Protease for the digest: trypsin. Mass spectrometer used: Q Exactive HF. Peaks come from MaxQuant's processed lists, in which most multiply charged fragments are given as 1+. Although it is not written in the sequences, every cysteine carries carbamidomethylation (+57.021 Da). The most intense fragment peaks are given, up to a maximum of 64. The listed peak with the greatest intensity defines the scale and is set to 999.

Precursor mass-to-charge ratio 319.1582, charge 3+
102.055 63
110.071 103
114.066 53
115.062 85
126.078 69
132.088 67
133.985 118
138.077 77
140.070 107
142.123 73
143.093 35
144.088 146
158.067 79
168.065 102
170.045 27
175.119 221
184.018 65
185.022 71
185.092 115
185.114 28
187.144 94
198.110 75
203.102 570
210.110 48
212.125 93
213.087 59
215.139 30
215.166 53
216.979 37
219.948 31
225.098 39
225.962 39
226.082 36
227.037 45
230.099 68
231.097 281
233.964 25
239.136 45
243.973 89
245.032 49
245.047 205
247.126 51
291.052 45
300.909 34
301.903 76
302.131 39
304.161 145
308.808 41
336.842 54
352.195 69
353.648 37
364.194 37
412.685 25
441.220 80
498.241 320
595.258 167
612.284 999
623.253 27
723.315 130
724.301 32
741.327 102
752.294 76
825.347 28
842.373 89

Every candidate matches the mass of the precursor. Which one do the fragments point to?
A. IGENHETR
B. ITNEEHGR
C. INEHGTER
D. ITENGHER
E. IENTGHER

ITENGHER, labeled D. Matched b and y ion counts: 2 for A, 5 for B, 3 for C, 8 for D and 5 for E.

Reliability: 99%
Interpreted peaks: y5 = 612.28, y4 = 498.24, y1 = 175.12, y5-NH3 = 595.26, y2 = 304.16, y6-H2O = 723.32, imm. H = 110.07, y6 = 741.33, a2 = 187.14, y7 = 842.37, y3 = 441.22, imm. E = 102.06, y6-NH3 = 724.30, b2 = 215.14, y7-NH3 = 825.35, y7-H2O++ = 412.69